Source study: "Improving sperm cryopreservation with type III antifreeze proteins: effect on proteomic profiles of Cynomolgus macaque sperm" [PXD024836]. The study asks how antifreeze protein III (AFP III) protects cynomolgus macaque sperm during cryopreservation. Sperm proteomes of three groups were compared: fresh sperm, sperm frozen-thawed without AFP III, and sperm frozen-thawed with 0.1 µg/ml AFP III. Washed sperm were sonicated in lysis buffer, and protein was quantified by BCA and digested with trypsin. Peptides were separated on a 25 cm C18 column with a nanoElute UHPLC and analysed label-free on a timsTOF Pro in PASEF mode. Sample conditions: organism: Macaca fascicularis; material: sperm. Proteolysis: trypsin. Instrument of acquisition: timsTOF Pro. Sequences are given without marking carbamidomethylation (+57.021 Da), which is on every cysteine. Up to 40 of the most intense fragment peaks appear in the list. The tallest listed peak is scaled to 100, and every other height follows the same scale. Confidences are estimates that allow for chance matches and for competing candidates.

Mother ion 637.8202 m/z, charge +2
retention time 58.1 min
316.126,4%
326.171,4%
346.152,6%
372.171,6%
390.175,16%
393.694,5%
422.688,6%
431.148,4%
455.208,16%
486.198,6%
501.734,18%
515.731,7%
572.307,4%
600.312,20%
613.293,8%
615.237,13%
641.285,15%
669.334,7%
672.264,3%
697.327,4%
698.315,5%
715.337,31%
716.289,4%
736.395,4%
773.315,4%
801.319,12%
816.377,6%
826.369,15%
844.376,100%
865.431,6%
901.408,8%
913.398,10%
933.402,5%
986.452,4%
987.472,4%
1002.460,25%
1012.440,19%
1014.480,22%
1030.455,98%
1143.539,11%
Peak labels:
  390.175 b3 +KTC
  600.312 b5 +PI
  715.337 b6 +D
  844.376 b7 +Q[Deamidated]
  422.688 b7²⁺
  1030.455 b8 +W
  515.731 b8²⁺
  1143.539 b9 +I
  697.327 b6-H2O
  698.315 b6-NH3
  826.369 b7-H2O
  1012.440 b8-H2O
  816.377 a7
  1002.460 a8
  316.126 int. Q[Deamidated]W
  431.148 int. DQ[Deamidated]W
  455.208 int. PIDQ[Deamidated]
  486.198 int. CPID
  641.285 int. PIDQ[Deamidated]W
Call: KTCPIDQ[Deamidated]WIL - almost certain
Molecular formula: C58H91N13O17S; Share of listed intensity explained: 72%; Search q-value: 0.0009; Residues whose order the peaks leave open: K1-C3, P4-I5